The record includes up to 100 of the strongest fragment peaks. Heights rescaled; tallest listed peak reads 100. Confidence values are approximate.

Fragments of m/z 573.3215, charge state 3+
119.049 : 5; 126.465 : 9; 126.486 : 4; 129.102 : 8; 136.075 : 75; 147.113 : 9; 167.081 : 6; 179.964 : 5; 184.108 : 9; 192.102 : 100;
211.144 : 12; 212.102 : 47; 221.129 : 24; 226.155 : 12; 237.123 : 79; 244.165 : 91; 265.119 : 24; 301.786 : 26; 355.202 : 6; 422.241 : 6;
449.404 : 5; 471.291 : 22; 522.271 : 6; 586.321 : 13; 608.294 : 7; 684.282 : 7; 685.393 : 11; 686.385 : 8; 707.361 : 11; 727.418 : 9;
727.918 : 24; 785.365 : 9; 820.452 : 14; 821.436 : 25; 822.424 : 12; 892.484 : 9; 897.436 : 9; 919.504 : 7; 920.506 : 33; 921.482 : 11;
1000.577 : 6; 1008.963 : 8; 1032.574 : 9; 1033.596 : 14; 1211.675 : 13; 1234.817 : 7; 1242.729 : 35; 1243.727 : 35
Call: YTPNPLLVIVDVQPK and a sodium ion in place of a proton (+21.982 Da), position not fixed by the fragments (prob. 0.90)
Protein match: MPN domain-containing protein (SMACR_02307, A0A8S9A0N4); Species: Sordaria macrospora; Measured neutral mass: 1716.943 Da
What each peak is: 129.102 y(1)-H2O; 136.075 Y immonium; 147.113 y(1); 184.108 PN-CO internal; 211.144 PL internal; 212.102 PN internal; 226.155 y(2)-H2O; 237.123 a(2); 244.165 y(2); 265.119 b(2); 355.202 y(3)-NH3; 422.241 PNPL internal; 471.291 y(4); 608.294 y(5); 707.361 y(6); 727.418 y(13)++; 820.452 y(7); 1242.729 y(11); 1243.727 y(11) iso1

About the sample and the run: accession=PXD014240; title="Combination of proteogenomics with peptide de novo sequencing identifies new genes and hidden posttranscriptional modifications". Sample organism: Sordaria macrospora. The sample: strain: R19027 (wild type); genotype: wild type; genome: PRJNA391581; material: mycelium; time: 7 days; medium: BMM liquid medium; method: trypsin digestion, pH 8. Cleaved with trypsin.